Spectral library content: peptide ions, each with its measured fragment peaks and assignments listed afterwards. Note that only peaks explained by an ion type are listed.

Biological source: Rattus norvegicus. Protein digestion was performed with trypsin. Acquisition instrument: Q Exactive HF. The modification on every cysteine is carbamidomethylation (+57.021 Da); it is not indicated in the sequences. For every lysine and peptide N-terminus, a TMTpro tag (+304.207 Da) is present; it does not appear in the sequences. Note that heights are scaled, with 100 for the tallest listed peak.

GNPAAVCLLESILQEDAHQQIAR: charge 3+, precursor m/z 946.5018
110.071 6 H immonium
175.119 7 y1+
240.134 3 internal PAA
243.134 4 internal LE
246.127 4 internal CL-CO
246.156 5 y2+
274.122 6 internal CL
339.203 6 internal PAAV
387.206 5 internal CLL
476.279 24 b2+
487.299 7 y4+
516.249 3 internal CLLE
573.332 9 b3+
615.358 12 y5+
644.369 49 b4+
687.411 3 a5+
715.406 100 b5+
752.417 17 y6+
786.480 4 a6+
814.475 93 b6+
823.454 30 y7+
938.481 23 y8+
974.505 46 b7+
1067.524 31 y9+
1087.590 34 b8+
1177.566 6 y10-H2O+
1178.559 11 y10-NH3+
1195.582 46 y10+
1200.675 15 b9+
1291.644 5 y11-NH3+
1308.667 64 y11+
1329.718 7 b10+
1398.737 8 b11-H2O+
1416.749 5 b11+
1421.750 14 y12+
1491.760 5 y13-NH3+
1508.783 30 y13+
1511.821 4 b12-H2O+
1620.808 6 y14-NH3+
1637.825 22 y14+
1750.909 11 y15+
P(correct): 99%

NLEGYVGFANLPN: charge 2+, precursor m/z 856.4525
120.081 40 F immonium
136.076 21 Y immonium
177.102 7 internal GF-CO
186.087 4 internal AN
200.139 3 internal NL-CO
205.097 5 internal GF
213.087 12 y2-NH3+
219.113 2 internal FA
228.134 3 internal NL
230.114 100 y2+
276.134 3 internal GFA
299.172 3 internal ANL
304.166 2 internal VGF
305.215 4 tag ion
333.156 3 internal FAN
343.198 5 y3+
390.178 3 internal GFAN
419.258 11 b1+
504.346 3 a2+
532.342 11 b2+
661.385 26 b3+
718.406 52 b4+
853.474 28 a5+
863.459 4 b5-H2O+
881.469 96 b5+
952.542 7 a6+
962.526 2 b6-H2O+
980.538 22 b6+
1019.545 4 b7-H2O+
1037.559 75 b7+
1156.633 9 a8+
1184.630 17 b8+
1255.666 14 b9+
1341.715 4 a10+
1369.709 23 b10+
1454.797 2 a11+
1482.792 11 b11+
P(correct): 99%

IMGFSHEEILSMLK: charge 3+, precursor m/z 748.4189
110.071 35 H immonium
120.081 9 F immonium
197.103 2 internal SH-CO
225.098 1 internal SH
259.092 2 internal EE
267.109 2 internal HE
305.214 7 tag ion
378.141 2 internal HEE-H2O
390.304 2 a1+
396.151 2 internal HEE
418.299 7 b1+
451.320 27 y1+
483.183 2 internal SHEE
549.340 3 b2+
564.404 16 y2+
606.363 5 b3+
695.445 13 y3+
725.435 4 a4+
753.429 13 b4+
764.464 1 y4-H2O+
782.477 32 y4+
812.466 3 a5+
822.451 10 b5-H2O+
840.461 35 b5+
895.561 20 y5+
949.525 11 a6+
959.509 9 b6-H2O+
977.520 20 b6+
1008.645 5 y6+
1078.568 10 a7+
1088.552 2 b7-H2O+
1106.562 48 b7+
1137.688 4 y7+
1207.610 13 a8+
1217.593 4 b8-H2O+
1235.605 100 b8+
1266.732 2 y8+
1320.694 10 a9+
1330.678 2 b9-H2O+
1348.689 23 b9+
1461.773 5 b10+
1530.793 10 b11-H2O+
1548.804 3 b11+
P(correct): 99%